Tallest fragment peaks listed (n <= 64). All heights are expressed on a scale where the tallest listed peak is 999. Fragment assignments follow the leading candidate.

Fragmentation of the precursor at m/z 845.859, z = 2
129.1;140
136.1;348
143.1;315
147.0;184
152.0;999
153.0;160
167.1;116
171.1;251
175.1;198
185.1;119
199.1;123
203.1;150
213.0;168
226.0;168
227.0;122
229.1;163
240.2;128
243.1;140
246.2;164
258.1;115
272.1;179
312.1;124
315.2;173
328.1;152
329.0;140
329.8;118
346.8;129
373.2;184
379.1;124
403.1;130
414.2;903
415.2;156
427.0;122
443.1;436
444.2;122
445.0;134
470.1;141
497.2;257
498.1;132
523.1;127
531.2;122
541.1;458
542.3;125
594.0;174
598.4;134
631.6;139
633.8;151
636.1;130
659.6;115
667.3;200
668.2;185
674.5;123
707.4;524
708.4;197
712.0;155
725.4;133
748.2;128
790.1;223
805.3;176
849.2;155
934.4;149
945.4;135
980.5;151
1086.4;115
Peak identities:
a2 143.1
b2 171.1
y1 175.1
y2-17 229.1
y2 246.2
a3 258.1
b4 373.2
y4 414.2
y4 isotope 415.2
y5-98 497.2
y7-98 707.4
y14-98^2+ 712.0
y7 805.3
y9-98 945.4
Possible sequences:
- GLDSSTSGT[+79.9663]PLT[+79.9663]PAAR (30%)
- GLDSS[+79.9663]TSGTPLT[+79.9663]PAAR (25%)
- GLDSST[+79.9663]SGTPLT[+79.9663]PAAR (20%)
- GLDSSTS[+79.9663]GTPLT[+79.9663]PAAR (15%)
The fragments leave the site open.
Protein: Nuclear distribution protein nudE homolog 1 (Nde1, Q9CZA6)
Protein positions: 235-250
Taxon: Mus musculus

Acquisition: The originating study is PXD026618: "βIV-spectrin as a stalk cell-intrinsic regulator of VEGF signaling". Sample origin: Mus musculus. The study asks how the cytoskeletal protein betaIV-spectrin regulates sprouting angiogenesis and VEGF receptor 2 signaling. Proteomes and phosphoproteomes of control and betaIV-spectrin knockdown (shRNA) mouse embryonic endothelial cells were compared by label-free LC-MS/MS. Experimental condition: material: endothelial cells; extract: phosphopeptide enrichment, TiO2. The mass spectrometer was Orbitrap Fusion Lumos. Fragment tolerance: 0.5 m/z.